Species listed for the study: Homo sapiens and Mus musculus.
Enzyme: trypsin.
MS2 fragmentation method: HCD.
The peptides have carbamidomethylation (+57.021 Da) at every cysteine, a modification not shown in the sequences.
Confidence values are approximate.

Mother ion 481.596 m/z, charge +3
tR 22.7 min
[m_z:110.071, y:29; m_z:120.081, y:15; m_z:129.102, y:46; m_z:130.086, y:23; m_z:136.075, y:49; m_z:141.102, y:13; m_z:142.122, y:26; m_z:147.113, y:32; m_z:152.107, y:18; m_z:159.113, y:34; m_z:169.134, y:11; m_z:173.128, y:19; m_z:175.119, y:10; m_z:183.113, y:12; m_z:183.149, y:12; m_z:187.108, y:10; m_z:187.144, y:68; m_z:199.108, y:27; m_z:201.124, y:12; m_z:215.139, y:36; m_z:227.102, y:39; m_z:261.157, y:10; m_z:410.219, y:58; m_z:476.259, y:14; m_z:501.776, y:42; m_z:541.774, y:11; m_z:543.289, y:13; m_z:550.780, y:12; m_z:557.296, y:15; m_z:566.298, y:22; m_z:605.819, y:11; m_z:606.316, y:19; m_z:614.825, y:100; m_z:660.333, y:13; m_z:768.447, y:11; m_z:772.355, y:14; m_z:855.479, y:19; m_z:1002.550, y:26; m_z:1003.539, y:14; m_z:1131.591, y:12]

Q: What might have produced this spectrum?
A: LTPEFSHRLTNK
Chance of being right: 0.99
Next best: -

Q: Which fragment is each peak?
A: y1 +K 147.113, y2 +N 261.157, y6 768.447, y7 +S 855.479, y8 +F 1002.550, y8²⁺ 501.776, y9 +E 1131.591, y9²⁺ 566.298, y10²⁺ +P 614.825, y10³⁺ 410.219, b2 +LT 215.139, y1-H2O 129.102, y1-NH3 130.086, y9-H2O²⁺ 557.296, y10-H2O²⁺ 605.819, y10-NH3²⁺ 606.316, a2 187.144, int TP 199.108, int PE 227.102, immonium H 110.071, immonium F 120.081